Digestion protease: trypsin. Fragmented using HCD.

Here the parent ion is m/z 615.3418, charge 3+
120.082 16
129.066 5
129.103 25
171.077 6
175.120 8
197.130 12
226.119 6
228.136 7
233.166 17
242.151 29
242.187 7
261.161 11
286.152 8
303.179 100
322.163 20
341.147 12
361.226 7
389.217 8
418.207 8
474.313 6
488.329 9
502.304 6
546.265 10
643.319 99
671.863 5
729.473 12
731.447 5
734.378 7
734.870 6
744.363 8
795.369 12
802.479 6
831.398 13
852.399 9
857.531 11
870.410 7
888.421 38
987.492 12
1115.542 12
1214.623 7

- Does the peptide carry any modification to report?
  No, nothing to report.

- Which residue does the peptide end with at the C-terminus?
  R, that is, arginine.

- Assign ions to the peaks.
  120.082 = Imm-F, 129.066 = b2, 175.120 = y1, 226.119 = internal PQ, 228.136 = internal VQ, 233.166 = internal LF-CO, 242.151 = b3, 242.187 = internal LK, 261.161 = internal LF, 286.152 = y2-NH3, 303.179 = y2, 322.163 = y5++, 341.147 = internal PQD, 361.226 = a4, 389.217 = b4, 418.207 = y3, 474.313 = a5, 488.329 = internal FLKV, 502.304 = b5, 546.265 = y4, 643.319 = y5, 671.863 = y12++, 729.473 = b7, 744.363 = y6, 831.398 = y7, 857.531 = b8, 870.410 = y8-H2O, 888.421 = y8, 987.492 = y9, 1115.542 = y10, 1214.623 = y11

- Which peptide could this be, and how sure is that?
  GALFLKVQVGSTPQDQR (very strong, 99%)

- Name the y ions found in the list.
  y1, y2, y3, y4, y5, y6, y7, y8, y9, y10, y11 and y12.

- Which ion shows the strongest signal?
  You are looking at y2 at m/z 303.179, which corresponds to the last 2 residues (QR), charge 1+.

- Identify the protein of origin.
  Sphingomyelin phosphodiesterase 3 (SMPD3, Q9NY59), residues 436 to 452.

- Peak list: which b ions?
  b2, b3, b4, b5, b7 and b8.